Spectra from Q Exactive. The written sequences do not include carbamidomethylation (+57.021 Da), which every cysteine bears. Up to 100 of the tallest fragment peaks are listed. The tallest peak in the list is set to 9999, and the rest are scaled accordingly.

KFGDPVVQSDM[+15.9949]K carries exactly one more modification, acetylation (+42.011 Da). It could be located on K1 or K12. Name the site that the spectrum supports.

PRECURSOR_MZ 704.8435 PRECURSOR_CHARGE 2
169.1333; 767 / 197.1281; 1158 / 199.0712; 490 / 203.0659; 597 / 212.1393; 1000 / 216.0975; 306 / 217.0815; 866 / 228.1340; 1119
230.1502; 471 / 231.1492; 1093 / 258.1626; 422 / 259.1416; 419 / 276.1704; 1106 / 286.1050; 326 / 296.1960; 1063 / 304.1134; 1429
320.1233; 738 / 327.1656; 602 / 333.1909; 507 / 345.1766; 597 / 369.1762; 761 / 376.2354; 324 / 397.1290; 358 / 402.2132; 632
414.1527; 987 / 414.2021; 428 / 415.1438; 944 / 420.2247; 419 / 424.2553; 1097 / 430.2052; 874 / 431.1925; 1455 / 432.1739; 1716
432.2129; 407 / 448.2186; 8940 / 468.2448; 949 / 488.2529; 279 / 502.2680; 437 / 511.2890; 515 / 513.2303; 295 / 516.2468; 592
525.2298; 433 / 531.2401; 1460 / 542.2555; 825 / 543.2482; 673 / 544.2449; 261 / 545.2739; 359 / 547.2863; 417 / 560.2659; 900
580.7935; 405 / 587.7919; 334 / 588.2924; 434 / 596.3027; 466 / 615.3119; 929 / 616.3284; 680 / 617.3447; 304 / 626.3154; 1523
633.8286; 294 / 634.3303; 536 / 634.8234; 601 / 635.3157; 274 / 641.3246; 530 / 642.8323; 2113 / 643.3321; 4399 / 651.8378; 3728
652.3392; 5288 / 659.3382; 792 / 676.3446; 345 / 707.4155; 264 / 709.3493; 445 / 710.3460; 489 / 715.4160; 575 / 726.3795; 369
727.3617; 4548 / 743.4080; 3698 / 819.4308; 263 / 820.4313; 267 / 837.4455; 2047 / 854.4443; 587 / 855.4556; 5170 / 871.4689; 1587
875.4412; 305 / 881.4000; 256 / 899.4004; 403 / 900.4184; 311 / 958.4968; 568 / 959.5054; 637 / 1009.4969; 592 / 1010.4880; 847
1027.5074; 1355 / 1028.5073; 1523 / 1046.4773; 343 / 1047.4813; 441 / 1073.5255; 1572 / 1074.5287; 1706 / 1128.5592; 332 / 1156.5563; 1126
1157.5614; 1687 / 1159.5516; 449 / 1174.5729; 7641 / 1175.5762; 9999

The position is K12, as in KFGDPVVQSDM[+15.9949]K[+42.0106]. K12 accounts for b4+ at 448.2186, b7+ at 743.4080 and b8+ at 871.4689, which K1 cannot do.

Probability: 99%
Peak annotations: 276.1704: b2+, 333.1909: b3+, 448.2186: b4+, 545.2739: b5+, 743.4080: b7+, 871.4689: b8+, 958.4968: b9+, 1073.5255: b10+, 258.1626: b2-H2O+, 259.1416: b2-NH3+, 430.2052: b4-H2O+, 431.1925: b4-NH3+, 726.3795: b7-NH3+, 854.4443: b8-NH3+, 1156.5563: b11-CH4SO+, 420.2247: a4+, 715.4160: a7+, 296.1960: int(PVV), 320.1233: int(FGD), 369.1762: int(GDPV), 424.2553: int(PVVQ), 511.2890: int(PVVQS), 626.3154: int(PVVQSD), 959.5054: b9+ isotope, 1074.5287: b10+ isotope